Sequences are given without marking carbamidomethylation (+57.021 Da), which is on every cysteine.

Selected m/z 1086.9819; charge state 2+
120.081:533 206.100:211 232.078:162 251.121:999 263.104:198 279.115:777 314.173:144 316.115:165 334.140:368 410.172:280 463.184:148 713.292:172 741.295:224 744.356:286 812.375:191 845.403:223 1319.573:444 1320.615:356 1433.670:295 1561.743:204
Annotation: 120.081 [imm F], 251.121 [a(2)], 263.104 [internal FD], 279.115 [b(2)], 314.173 [internal AEL], 316.115 [internal DAE], 334.140 [internal FDA], 410.172 [internal FFD], 463.184 [internal FDAE], 741.295 [b(6)], 744.356 [y(7)], 845.403 [y(8)], 1319.573 [y(12)], 1561.743 [y(14)]
Peptide: MFFDAELSQMQTHVSDTSV, fairly high
Formula: C93H141N23O33S2; Precursor mass error: -0.5 ppm; From protein: Keratin, type II cytoskeletal 5 (KRT5, P13647); Precursor neutral mass: 2171.949 Da; Cleavage: one end was not made by the enzyme; Residues whose order the peaks leave open: M1-F2, F3-A5, S8-Q11, H13-V19

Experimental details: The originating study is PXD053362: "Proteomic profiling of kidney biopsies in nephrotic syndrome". The sample comes from Homo sapiens. Kidney biopsies from children and adults with idiopathic nephrotic syndrome, classified as minimal change disease or focal segmental glomerulosclerosis across three age groups, were laser-microdissected into glomeruli and tubulointerstitium and analysed by label-free proteomics. The aim was to find proteomic patterns related to histological pattern and age. Experimental condition: material: laser-microdissected kidney biopsy tissue (FFPE); clinical group: idiopathic nephrotic syndrome. Proteolysis: trypsin. Instrument used: Orbitrap Exploris 480. Fragmentation used: HCD.